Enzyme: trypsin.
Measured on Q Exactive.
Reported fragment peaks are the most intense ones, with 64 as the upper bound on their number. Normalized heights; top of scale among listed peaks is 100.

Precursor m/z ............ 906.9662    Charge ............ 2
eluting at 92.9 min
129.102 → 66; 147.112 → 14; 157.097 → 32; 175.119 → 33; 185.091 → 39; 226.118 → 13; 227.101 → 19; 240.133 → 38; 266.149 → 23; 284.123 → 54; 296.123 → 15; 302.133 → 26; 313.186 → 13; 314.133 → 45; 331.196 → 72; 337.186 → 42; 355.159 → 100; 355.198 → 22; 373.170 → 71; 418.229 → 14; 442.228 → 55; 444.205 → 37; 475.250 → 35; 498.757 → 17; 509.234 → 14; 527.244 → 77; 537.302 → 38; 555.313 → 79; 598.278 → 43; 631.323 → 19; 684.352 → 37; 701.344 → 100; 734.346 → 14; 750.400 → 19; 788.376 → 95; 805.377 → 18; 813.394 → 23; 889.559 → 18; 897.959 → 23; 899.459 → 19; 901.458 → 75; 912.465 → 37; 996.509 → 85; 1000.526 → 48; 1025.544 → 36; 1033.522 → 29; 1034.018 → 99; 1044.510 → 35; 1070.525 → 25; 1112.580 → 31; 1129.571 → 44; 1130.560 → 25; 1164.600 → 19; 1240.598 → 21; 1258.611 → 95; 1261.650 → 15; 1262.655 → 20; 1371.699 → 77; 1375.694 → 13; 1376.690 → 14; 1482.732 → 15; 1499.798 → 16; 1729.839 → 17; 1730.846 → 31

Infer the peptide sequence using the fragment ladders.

Since the precursor at m/z 906.9662 has charge 2+, its neutral mass is 1811.918 Da.

y ions in order from the C-terminus, measured from water plus a proton (19.018):
y1 147.112: +128.094 = K
y3 331.196: +184.084 = a gap that could be P + S
y4 418.229: +87.033 = S
y5 475.250: +57.021 = G
y7 701.344: +226.094 = a gap that could be E + P
y8 788.376: +87.032 = S
y9 901.458: +113.082 = L/I
y10 1000.526: +99.068 = V
y11 1129.571: +129.045 = E
y12 1258.611: +129.040 = E
y13 1371.699: +113.088 = L/I
y14 1499.798: +128.099 = K
Step from the last y ion to MH+: 313.13 = an open gap

b-ion ladder, read starting at the N-terminus, from a single proton (1.007):
b2 185.091: +184.084 = a gap that could be P + S
b3 314.133: +129.042 = E
b4 442.228: +128.095 = K
b5 555.313: +113.085 = L/I
b6 684.352: +129.039 = E
b7 813.394: +129.042 = E
b8 912.465: +99.071 = V
b9 1025.544: +113.079 = L/I
b10 1112.580: +87.036 = S
b? 1482.732: +370.152 = an open gap
What is left from the last b ion to MH+ less water: 312.18 = tentatively R + R

Result: <184.084>EKLEEVLS<226.094>GS<184.084>K, incomplete where a mass is shown. Any L could be I.

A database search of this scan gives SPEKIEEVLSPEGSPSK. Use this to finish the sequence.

184.084 Da is SP, whose residues add up to 184.085.
226.094 Da is PE, whose residues add up to 226.095.
184.084 Da is PS, whose residues add up to 184.085.
The whole peptide comes to 1811.915 Da, against 1811.918 measured.

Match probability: 99%
Peaks accounted for: 147.112: y1, 331.196: y3, 418.229: y4, 475.250: y5, 701.344: y7, 788.376: y8, 901.458: y9, 1000.526: y10, 1129.571: y11, 1258.611: y12, 1371.699: y13, 1499.798: y14, 750.400: y14²⁺, 185.091: b2, 314.133: b3, 442.228: b4, 555.313: b5, 684.352: b6, 813.394: b7, 912.465: b8, 1025.544: b9, 1112.580: b10, 1482.732: b14, 129.102: y1-H2O, 313.186: y3-H2O, 1240.598: y12-H2O, 296.123: b3-H2O, 537.302: b5-H2O, 157.097: a2, 897.959: precursor-H2O²⁺, 227.101: PE internal, 284.123: PEG internal, 337.186: PEK-H2O internal, 355.198: PEK internal